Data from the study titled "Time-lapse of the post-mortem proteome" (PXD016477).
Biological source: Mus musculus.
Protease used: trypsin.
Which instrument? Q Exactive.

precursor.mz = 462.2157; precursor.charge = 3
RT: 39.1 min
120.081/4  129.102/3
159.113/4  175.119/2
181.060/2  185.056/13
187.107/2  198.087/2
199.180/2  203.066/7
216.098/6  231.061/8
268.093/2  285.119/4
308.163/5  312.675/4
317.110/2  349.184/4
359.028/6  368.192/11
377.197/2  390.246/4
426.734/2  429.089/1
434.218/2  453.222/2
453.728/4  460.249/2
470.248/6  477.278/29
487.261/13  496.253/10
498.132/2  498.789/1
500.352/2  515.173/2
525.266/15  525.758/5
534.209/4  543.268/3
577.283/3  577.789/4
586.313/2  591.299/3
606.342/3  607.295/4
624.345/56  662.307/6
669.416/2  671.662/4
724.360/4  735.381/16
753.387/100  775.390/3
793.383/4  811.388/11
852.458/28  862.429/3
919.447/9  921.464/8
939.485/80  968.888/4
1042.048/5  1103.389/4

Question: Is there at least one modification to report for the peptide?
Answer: No, nothing to report.

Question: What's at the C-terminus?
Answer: K = lysine.

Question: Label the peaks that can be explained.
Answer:
m/z 390.25: y(3) +SRK
m/z 477.28: y(4) +S
m/z 624.35: y(5) +F
m/z 312.68: y(5)^2
m/z 753.39: y(6) +E
m/z 377.20: y(6)^2
m/z 852.46: y(7) +V
m/z 426.73: y(7)^2
m/z 939.49: y(8) +S
m/z 470.25: y(8)^2
m/z 577.79: y(10)^2 +SQ
m/z 231.06: b(2) +DD
m/z 129.10: y(1)-18
m/z 460.25: y(4)-17
m/z 606.34: y(5)-18
m/z 735.38: y(6)-18
m/z 368.19: y(6)-18^2
m/z 921.46: y(8)-18
m/z 525.27: y(9)-18^2
m/z 525.76: y(9)-17^2
m/z 515.17: b(5)-18
m/z 203.07: a(2)
m/z 159.11: SV-28 internal
m/z 187.11: SV internal
m/z 198.09: SQ-18 internal
m/z 216.10: SQ internal
m/z 120.08: imm F

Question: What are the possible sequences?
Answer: DDSQSVEFSSRK (prob. 0.99)